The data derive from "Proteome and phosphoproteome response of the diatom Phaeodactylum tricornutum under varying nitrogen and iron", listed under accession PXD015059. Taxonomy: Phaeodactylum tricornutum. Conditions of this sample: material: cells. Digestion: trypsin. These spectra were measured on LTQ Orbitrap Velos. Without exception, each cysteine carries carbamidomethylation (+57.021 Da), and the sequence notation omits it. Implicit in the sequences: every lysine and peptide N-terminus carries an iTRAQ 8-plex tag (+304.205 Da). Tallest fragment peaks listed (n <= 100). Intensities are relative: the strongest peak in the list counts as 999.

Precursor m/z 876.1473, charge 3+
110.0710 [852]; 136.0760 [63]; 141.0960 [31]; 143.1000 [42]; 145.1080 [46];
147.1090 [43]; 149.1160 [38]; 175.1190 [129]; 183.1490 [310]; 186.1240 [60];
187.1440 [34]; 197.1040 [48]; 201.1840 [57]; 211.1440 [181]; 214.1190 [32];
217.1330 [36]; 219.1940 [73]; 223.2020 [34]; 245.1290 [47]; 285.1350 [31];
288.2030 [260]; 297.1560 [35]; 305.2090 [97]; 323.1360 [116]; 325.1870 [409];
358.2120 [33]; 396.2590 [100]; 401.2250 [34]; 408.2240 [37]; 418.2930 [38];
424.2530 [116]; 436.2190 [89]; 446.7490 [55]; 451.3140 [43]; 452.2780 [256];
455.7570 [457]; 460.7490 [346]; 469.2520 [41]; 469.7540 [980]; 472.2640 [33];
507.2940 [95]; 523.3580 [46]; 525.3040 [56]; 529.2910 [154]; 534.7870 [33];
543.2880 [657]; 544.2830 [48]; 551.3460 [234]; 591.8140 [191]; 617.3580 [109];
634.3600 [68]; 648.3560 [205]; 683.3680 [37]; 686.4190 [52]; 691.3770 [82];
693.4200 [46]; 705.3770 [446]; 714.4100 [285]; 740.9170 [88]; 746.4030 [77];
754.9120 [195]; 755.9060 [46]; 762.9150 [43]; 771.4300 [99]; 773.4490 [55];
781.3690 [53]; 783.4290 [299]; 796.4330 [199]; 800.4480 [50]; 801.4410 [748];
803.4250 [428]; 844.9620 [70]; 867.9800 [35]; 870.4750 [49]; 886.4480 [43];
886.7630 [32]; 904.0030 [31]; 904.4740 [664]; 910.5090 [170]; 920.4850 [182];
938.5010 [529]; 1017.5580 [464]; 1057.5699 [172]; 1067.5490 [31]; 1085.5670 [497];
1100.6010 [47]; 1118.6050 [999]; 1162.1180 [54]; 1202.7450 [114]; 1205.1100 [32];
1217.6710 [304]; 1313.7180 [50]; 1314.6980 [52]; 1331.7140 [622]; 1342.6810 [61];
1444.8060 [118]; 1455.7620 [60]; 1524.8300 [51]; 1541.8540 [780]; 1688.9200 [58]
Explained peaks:
* 175.12 = y1
* 288.20 = y2
* 617.36 = y5
* 746.40 = y6
* 803.43 = y7
* 904.47 = y8
* 1017.56 = y9
* 1118.61 = y10
* 1217.67 = y11
* 1331.71 = y12
* 1444.81 = y13
* 1541.85 = y14
* 771.43 = y14²⁺
* 1688.92 = y15
* 844.96 = y15²⁺
* 452.28 = b1
* 551.35 = b2
* 714.41 = b3
* 801.44 = b4
* 938.50 = b5
* 469.75 = b5²⁺
* 1085.57 = b6
* 543.29 = b6²⁺
* 591.81 = b7²⁺
* 648.36 = b8²⁺
* 705.38 = b9²⁺
* 754.91 = b10²⁺
* 1100.60 = y10-H2O
* 1314.70 = y12-NH3
* 1524.83 = y14-NH3
* 762.92 = y14-NH3²⁺
* 783.43 = b4-H2O
* 920.49 = b5-H2O
* 460.75 = b5-H2O²⁺
* 1067.55 = b6-H2O
* 796.43 = b11-H2O²⁺
* 523.36 = a2
* 686.42 = a3
* 773.45 = a4
* 910.51 = a5
* 1057.57 = a6
* 870.48 = prec-NH3³⁺
* 1313.72 = prec²⁺
* 183.15 = internal-PI-CO
* 186.12 = internal-NV-CO
* 211.14 = internal-PI
* 214.12 = internal-NV
* 217.13 = internal-FP-CO
* 245.13 = internal-FP
* 285.14 = internal-HF
* 325.19 = internal-PIN
* 358.21 = internal-FPI
* 424.25 = internal-PINV
* 525.30 = internal-PINVT
* 110.07 = imm. H
* 136.08 = imm. Y
Top hit: FVYSHFPINVTLTGETVEIR (very high, 99%)
PTMs: only the fixed ones; Molecular formula: C115[13C]7H188N29[15N]O34; Monoisotopic mass: 2625.4109 Da; Error: +3.5 ppm; From protein: Large ribosomal subunit protein uL6 alpha-beta domain-containing protein (PHATRDRAFT_19025, B7FUB2)